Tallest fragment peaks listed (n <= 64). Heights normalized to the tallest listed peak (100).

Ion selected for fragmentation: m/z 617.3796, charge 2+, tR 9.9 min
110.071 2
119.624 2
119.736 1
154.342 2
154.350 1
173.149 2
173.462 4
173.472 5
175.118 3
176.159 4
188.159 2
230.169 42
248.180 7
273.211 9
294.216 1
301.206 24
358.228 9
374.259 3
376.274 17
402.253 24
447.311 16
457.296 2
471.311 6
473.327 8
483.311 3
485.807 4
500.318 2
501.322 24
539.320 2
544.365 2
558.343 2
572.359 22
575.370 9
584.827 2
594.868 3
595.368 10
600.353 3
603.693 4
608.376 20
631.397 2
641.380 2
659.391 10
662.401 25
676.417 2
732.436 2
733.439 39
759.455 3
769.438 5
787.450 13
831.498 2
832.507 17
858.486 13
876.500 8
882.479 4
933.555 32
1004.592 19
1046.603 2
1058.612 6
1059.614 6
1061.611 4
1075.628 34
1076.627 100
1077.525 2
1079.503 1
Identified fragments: 376.274 [y1], 447.311 [y2], 575.370 [y3], 662.401 [y4], 733.439 [y5], 832.507 [y6], 933.555 [y7], 301.206 [b1], 402.253 [b2], 501.322 [b3], 572.359 [b4], 659.391 [b5], 787.450 [b6], 858.486 [b7], 558.343 [y3-NH3], 483.311 [b3-H2O], 641.380 [b5-H2O], 769.438 [b6-H2O], 273.211 [a1], 374.259 [a2], 473.327 [a3], 544.365 [a4], 631.397 [a5], 759.455 [a6], 608.376 [p-H2O^2+], 230.169 [intact tag]
Sequences that fit:
  [TMT6plex]-ATVASQAK[TMT6plex] [0.99]
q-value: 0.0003
Protein: TUG ubiquitin-like domain-containing protein (CTHT_0054180, G0SBN2)
Position in protein: 404-411
Species: Chaetomium thermophilum
Neutral mass: 1232.745 Da
Order taken from the database: none

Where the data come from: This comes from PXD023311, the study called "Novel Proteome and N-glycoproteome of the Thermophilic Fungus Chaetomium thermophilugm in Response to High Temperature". Organism: Thermochaetoides thermophila. The sample: strain: CGMCC 3.17990; material: mycelium; medium: CCM medium; time: 3 days growth; temperature: 30, 50 and 55 °C mixed in one TMT set; fraction: 12. Digestion protease: trypsin. Instrument: Q Exactive Plus (fragmentation by HCD).